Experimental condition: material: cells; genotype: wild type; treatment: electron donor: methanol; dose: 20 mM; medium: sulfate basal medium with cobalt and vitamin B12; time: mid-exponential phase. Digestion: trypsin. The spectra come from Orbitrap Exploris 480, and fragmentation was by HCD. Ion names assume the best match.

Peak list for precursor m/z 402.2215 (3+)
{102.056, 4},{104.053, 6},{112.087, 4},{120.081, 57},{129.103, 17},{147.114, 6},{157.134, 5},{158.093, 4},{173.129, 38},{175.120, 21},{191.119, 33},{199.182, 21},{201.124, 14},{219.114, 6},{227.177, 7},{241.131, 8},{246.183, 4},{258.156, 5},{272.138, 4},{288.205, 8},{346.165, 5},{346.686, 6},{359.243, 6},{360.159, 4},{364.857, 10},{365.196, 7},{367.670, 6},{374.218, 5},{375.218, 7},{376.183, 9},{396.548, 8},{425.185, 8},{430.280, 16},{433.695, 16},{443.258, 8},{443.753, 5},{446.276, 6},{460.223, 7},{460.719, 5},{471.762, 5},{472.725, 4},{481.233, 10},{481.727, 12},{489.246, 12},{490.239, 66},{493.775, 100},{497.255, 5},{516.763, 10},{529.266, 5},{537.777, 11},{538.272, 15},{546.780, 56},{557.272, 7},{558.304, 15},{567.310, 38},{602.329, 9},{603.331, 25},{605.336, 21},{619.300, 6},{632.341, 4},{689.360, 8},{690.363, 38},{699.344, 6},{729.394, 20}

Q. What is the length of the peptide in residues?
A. Its length is 11 residues.

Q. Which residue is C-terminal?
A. Arginine (R)

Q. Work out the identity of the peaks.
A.
y9²⁺: 493.775
immonium F: 120.081
y10²⁺: 567.310
a2: 191.119
y1: 175.120
y7: 729.394
y4: 430.280
y10-H2O²⁺: 558.304
y2: 288.205
precursor-NH3³⁺: 396.548
y7²⁺: 365.196
b2: 219.114
y3: 359.243
immonium R-NH3: 112.087
y1-NH3: 158.093
y6: 632.341

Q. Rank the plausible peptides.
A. AFTRPSDAALR (99%)

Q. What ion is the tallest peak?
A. At m/z 493.775 the ion is y9²⁺, which denotes the last 9 residues (TRPSDAALR), charge 2+.

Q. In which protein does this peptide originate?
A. Multifunctional fusion protein (msrB, A0A4P6I3A7, Solidesulfovibrio carbinolicus), residues 244 to 254.

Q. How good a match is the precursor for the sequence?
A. Calculated m/z: 402.2193; error: +5.5 ppm.